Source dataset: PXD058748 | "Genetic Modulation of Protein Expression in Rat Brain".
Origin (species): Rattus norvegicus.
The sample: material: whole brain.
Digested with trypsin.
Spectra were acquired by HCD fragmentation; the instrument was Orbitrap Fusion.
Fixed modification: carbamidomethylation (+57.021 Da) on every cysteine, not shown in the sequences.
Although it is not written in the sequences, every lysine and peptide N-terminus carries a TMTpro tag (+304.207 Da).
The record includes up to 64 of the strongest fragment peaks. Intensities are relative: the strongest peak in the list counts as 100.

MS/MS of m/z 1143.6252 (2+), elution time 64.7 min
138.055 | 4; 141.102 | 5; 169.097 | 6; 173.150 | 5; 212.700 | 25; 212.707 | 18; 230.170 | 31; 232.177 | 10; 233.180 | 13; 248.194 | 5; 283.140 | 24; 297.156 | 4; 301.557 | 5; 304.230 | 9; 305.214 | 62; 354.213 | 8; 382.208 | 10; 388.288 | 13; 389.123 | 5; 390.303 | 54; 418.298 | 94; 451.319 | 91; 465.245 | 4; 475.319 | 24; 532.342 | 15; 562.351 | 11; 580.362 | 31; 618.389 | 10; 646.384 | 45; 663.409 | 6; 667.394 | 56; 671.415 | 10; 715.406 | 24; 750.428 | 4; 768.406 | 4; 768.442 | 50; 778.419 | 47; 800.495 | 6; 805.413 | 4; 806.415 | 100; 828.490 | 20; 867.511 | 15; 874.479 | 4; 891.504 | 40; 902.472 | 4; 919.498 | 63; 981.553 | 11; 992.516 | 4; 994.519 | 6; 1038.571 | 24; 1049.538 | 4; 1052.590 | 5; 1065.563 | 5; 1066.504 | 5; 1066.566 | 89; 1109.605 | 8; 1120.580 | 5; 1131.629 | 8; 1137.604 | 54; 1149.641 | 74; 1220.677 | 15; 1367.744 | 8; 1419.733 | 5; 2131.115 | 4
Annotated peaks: 451.32 (y1 +K); 580.36 (y2 +E); 667.39 (y3 +S); 768.44 (y4 +T); 867.51 (y5 +V); 981.55 (y6 +N); 1052.59 (y7 +A); 1149.64 (y8 +P); 1220.68 (y9 +A); 1367.74 (y10 +F); 418.30 (b1 +L); 475.32 (b2 +G); 532.34 (b3 +G); 646.38 (b4 +N); 806.42 (b5 +C); 919.50 (b6 +I); 1066.57 (b7 +F); 1137.60 (b8 +A); 1419.73 (b11 +PAN); 562.35 (y2-H2O); 750.43 (y4-H2O); 1131.63 (y8-H2O); 902.47 (b6-NH3); 1049.54 (b7-NH3); 1120.58 (b8-NH3); 390.30 (a1); 618.39 (a4); 778.42 (a5); 891.50 (a6); 1038.57 (a7); 1109.61 (a8); 141.10 (internal AP-CO); 169.10 (internal AP); 283.14 (internal PAN); 382.21 (internal PANV); 389.12 (internal GGNC); 305.21 (cleaved tag)
Top hit: LGGNCIFAPANVTSEK
Confidence in the match: 99%
Mods: only the fixed ones
Theoretical neutral mass: 2285.2335 Da
Matched intensity: 82%
Bond coverage: 15 of 15
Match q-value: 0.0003
Precursor neutral mass: 2285.236 Da
Stretches of unproven order: none